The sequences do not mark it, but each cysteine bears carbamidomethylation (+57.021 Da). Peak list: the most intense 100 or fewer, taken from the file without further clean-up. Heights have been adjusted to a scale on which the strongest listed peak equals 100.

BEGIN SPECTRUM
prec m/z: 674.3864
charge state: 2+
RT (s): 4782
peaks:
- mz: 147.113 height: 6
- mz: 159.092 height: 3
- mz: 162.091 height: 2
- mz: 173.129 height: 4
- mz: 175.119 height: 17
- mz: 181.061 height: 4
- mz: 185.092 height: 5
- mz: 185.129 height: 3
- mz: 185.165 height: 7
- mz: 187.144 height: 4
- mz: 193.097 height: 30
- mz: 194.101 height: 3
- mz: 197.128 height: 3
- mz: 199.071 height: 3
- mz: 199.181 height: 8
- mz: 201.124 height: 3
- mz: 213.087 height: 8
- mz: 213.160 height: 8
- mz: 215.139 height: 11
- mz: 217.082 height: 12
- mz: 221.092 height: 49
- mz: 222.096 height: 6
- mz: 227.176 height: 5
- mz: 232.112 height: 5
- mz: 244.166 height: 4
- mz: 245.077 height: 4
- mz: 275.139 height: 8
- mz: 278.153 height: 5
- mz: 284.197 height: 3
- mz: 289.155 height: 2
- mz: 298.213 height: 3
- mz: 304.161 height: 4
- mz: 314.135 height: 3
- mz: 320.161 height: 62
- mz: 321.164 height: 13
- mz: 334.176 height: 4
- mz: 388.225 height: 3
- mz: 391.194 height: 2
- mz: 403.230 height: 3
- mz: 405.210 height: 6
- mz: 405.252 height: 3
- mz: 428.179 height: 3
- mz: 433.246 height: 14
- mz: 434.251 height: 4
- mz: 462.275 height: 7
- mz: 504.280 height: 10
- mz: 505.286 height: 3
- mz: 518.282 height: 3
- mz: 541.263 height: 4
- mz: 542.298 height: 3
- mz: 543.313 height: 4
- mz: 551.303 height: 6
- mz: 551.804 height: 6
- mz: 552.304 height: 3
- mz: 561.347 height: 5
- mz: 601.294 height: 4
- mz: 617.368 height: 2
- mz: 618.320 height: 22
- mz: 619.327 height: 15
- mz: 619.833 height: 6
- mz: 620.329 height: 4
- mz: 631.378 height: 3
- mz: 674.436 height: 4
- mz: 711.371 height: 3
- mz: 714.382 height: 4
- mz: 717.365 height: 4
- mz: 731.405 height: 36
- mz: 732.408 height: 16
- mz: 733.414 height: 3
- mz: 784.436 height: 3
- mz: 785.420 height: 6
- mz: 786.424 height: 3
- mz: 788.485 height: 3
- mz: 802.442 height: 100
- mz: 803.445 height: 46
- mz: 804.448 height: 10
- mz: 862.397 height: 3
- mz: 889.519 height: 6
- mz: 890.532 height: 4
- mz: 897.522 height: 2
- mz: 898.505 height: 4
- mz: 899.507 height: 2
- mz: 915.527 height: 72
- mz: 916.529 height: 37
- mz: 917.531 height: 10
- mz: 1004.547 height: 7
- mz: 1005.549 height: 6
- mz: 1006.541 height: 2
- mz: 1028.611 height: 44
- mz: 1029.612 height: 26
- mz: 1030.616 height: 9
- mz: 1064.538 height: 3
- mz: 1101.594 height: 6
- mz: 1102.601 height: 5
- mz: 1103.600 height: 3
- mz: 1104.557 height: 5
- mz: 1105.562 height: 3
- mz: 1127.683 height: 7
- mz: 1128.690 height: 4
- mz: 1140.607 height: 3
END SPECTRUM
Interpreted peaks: y1 +R at 175.119, y2 +E at 304.161, y3 +V at 403.230, y4 +T at 504.280, y5 +N at 618.320, y6 +L at 731.405, y7 +A at 802.442, y8 +I at 915.527, y9 +L at 1028.611, y10 +V at 1127.683, b2 +GY at 221.092, b3 +V at 320.161, b4 +L at 433.246, b6 +IA at 617.368, y5-NH3 at 601.294, y6-NH3 at 714.382, y7-H2O at 784.436, y7-NH3 at 785.420, y8-H2O at 897.522, y8-NH3 at 898.505, a2 at 193.097, a4 at 405.252, TV-CO internal at 173.129, IA internal at 185.129, VL-CO internal at 185.165, LI-CO internal at 199.181, TV internal at 201.124, VL internal at 213.160, LI internal at 227.176, LIA internal at 298.213, a2 isotope at 194.101, b2 isotope at 222.096, b3 isotope at 321.164, b4 isotope at 434.251, y4 isotope at 505.286, y5 isotope at 619.327, y5 2nd isotope at 620.329, y6 isotope at 732.408, y6 2nd isotope at 733.414, y7-NH3 isotope at 786.424, y7 isotope at 803.445, y7 2nd isotope at 804.448, y8-NH3 isotope at 899.507, y8 isotope at 916.529, y8 2nd isotope at 917.531, y9 isotope at 1029.612, y9 2nd isotope at 1030.616, y10 isotope at 1128.690
First choice: GYVLIALNTVER
Posterior probability: 99%
PTMs: none
Elemental formula: C61H102N16O18
Monoisotopic mass: 1346.7558 Da
Precursor error: +1.8 ppm
Cleavages seen: 10 of 11
From protein: Epidermal growth factor receptor (EGFR, P00533)
Location: 87-98
Observed mass: 1346.758 Da
Residues whose order the peaks leave open: G1-Y2

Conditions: The specimen is from Homo sapiens. Experimental condition: material: cells; genotype: wild type EGFR; extract: EGFR immunoprecipitate; method: AP-MS, Q Exactive. Precursors were fragmented using HCD.